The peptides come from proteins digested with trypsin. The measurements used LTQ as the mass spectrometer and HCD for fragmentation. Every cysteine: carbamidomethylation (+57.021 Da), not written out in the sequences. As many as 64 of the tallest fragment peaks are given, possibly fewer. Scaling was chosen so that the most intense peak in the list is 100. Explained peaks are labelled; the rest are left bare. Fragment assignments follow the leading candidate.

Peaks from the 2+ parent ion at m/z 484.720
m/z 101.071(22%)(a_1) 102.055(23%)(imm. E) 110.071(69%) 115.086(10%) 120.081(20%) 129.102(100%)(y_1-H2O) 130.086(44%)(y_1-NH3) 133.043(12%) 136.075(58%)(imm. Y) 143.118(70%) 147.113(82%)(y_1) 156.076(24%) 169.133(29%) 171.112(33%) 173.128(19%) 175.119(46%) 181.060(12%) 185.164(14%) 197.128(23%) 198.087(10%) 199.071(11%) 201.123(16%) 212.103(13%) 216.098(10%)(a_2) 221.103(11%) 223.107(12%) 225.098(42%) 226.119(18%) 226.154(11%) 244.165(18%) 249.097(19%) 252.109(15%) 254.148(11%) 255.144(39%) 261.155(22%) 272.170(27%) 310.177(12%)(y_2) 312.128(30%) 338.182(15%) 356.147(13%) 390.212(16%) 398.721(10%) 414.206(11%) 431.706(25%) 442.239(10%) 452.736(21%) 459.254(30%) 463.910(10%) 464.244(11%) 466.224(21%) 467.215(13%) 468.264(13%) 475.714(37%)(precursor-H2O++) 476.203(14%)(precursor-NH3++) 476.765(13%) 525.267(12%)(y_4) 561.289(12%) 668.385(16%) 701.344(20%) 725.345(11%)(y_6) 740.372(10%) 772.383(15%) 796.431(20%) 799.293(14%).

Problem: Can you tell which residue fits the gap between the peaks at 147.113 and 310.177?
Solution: A residue mass of 163.063, that of tyrosine (Y), matches the observed gap of 163.064.

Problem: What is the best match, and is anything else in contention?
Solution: QDAENTYK
Estimated confidence: confident
Lower-ranked matches: none

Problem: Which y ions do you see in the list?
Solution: y1, y2, y4 and y6.

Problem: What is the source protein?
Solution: Mitochondrial import receptor subunit TOM20-3 (TOM20-3, P82874), residues 18 to 25 (other genes whose proteins hold it: 2).

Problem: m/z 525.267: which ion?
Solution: The annotation at m/z 525.267 is y_4, which stands for the last 4 residues (NTYK), charge 1+.